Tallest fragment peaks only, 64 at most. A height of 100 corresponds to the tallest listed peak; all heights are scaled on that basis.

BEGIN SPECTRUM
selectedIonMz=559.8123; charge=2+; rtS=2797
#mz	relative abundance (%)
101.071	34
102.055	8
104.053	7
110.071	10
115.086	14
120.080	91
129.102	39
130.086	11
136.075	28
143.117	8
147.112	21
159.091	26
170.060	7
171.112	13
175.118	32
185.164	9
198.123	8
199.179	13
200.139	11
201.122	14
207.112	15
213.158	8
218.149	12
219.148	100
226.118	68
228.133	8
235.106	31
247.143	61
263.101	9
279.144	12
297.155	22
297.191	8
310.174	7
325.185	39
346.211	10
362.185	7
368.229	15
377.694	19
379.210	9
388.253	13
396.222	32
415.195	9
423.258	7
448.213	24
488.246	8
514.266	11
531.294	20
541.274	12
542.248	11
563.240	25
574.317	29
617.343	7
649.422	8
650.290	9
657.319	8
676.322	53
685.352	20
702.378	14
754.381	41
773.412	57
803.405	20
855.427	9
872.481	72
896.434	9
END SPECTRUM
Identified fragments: y1+ at 147.112, y2+ at 218.149, y4+ at 388.253, y6+ at 574.317, y7+ at 702.378, y8+ at 773.412, y9+ at 872.481, b2+ at 247.143, b3+ at 346.211, y1-H2O+ at 129.102, y1-NH3+ at 130.086, y2-H2O+ at 200.139, y2-NH3+ at 201.122, y7-NH3+ at 685.352, a2+ at 219.148, immonium Q at 101.071, immonium E at 102.055, immonium F at 120.080
Candidate sequences:
  FVVAQGEGLAK, probability 99%
Mods: none; Theoretical neutral mass: 1117.6132 Da; Mass error: -2.8 ppm; Matched intensity: 44%; Bonds covered: 7 of 10; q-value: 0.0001; Residues whose order the peaks leave open: F1-V2, G6-E7, G8-L9

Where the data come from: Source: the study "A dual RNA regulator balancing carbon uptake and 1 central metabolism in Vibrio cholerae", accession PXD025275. This one is from Vibrio cholerae O1 biovar El Tor str. N16961. Experimental condition: material: cell lysate immunoprecipitate; genotype: wild type with SPA-tagged vcdP over-expression plasmid; treatment: anti-FLAG pull-down; medium: LB; time: mid-log phase. Digestion of the proteins employed trypsin. The instrument in this experiment was Q Exactive Plus; ions were fragmented by HCD.